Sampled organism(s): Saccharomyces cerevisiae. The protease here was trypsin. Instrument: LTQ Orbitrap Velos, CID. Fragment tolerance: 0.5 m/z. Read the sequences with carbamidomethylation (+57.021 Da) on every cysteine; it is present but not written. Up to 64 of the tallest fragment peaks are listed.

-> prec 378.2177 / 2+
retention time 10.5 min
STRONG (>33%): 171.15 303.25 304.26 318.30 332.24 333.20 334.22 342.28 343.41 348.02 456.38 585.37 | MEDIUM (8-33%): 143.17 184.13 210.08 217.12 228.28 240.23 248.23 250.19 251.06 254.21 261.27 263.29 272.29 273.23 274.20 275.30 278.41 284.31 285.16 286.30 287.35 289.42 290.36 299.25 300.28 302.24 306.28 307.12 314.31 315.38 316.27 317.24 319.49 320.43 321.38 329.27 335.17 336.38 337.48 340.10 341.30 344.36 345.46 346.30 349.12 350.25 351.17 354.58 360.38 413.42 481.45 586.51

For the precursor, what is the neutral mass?
The value is 754.421 Da, the product of (m/z − 1.00728) and 2.

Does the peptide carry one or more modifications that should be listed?
Yes. Modification entry: a heavy SILAC label on R7.

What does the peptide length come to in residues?
Number of residues: 7.

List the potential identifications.
VAELASR(+10.01)
How sure: 90%

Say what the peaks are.
143.17 is a2, 171.15 is b2, 254.21 is y2-H2O, 272.29 is y2 or a3, 300.28 is b3, 343.41 is y3, 413.42 is b4, 456.38 is y4, 585.37 is y5, 586.51 is y5 M+1

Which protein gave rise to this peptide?
Plasma membrane ATPase 1 (PMA1, P05030), residues 502 to 508 (shared; other genes: 1).

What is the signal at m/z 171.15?
m/z 171.15 is labelled b2, which refers to the first 2 residues (VA), charge 1+.